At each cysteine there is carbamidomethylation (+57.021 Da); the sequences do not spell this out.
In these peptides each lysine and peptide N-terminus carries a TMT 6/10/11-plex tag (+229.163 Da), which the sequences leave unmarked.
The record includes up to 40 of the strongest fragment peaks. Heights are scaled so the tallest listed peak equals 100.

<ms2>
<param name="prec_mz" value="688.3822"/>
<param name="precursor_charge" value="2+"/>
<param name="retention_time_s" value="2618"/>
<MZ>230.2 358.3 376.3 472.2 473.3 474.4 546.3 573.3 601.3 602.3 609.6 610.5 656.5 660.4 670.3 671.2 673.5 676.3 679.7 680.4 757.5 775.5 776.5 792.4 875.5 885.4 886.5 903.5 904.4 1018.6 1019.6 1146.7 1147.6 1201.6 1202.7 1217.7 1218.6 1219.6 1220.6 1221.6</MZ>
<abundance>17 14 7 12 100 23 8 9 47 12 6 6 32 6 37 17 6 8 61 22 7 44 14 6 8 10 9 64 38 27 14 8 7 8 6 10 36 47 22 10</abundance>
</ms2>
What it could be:
  QNESSQPK (prob. 99%)
Mods: only the fixed ones; Chemical formula: C52[13C]8H100N14[15N]2O20; Calculated mass: 1374.7509 Da; Share of listed intensity explained: 63%; Cleavages seen: 5 of 7; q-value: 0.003; Taxon: Homo sapiens; Order not fixed by the main ion series: S4-Q6
Annotated peaks:
- b1 or y1-H2O, 358.3
- y1, 376.3
- b2, 472.2
- y2, 473.3
- y2 M+1, 474.4
- a3, 573.3
- b3 or y3, 601.3
- a4, 660.4
- b4-H2O, 670.3
- b4-H2O M+1, 671.2
- p-H2O++, 679.7
- p-NH3++, 680.4
- y5, 775.5
- y5 M+1, 776.5
- b6-H2O, 885.4
- b6, 903.5
- y7, 1018.6
- y7 M+1, 1019.6

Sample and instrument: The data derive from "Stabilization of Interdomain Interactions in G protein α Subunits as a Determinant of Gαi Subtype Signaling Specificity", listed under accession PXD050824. Sample organism: Homo sapiens. The peptides come from proteins digested with trypsin. Run on Orbitrap Fusion, fragmented with CID. Low-resolution MS/MS; allow 0.5 m/z on fragment masses.